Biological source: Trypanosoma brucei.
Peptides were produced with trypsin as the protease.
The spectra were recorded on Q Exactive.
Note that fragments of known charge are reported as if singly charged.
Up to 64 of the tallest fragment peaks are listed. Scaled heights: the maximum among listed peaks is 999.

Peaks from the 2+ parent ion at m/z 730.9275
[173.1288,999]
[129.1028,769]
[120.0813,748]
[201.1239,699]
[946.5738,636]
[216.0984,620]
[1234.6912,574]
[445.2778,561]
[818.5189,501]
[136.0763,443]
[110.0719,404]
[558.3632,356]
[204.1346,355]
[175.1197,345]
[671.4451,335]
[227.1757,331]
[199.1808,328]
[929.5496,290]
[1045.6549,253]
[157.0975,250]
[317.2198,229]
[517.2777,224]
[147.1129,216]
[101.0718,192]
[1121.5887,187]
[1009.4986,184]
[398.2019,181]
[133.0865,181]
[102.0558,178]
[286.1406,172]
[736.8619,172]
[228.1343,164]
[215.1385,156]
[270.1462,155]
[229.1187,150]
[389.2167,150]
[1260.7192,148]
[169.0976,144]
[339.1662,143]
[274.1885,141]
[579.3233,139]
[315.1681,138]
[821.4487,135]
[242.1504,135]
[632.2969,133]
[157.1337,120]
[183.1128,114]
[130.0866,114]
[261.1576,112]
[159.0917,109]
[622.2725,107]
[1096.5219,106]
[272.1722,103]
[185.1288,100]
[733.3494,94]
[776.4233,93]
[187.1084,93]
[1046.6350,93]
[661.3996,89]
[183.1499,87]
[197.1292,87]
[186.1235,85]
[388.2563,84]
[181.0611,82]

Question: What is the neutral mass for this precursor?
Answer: In daltons, 1459.840, from (m/z − 1.00728) × 2.

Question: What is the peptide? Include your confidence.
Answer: {"SLSQVQFLLGALGK": "99%"}

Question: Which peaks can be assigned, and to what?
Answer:
y1 147.11
y2 204.13
y3 317.22
y4 388.26
y5 445.28
y6 558.36
y7 671.45
y8 818.52
y9 946.57
b2 201.12
y1-H2O 129.10
y1-NH3 130.09
y2-H2O 186.12
y2-NH3 187.11
y9-NH3 929.55
b2-H2O 183.11
b3-H2O 270.15
b4-H2O 398.20
a2 173.13
int(AL-CO) 157.13
int(AL) 185.13
int(LL-CO) 199.18
int(SQ) 216.10
int(LL) 227.18
int(QV) 228.13
int(LGA) 242.15
int(SQV) 315.17
int(QFL) 389.22
imm. Q 101.07
imm. F 120.08

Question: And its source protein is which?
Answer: Uncharacterized protein (Tb06.5F5.740, Q583N2), residues 42 to 55.

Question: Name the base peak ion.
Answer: The ion a2 accounts for m/z 173.1288: the first 2 residues (SL), charge 1+, minus CO.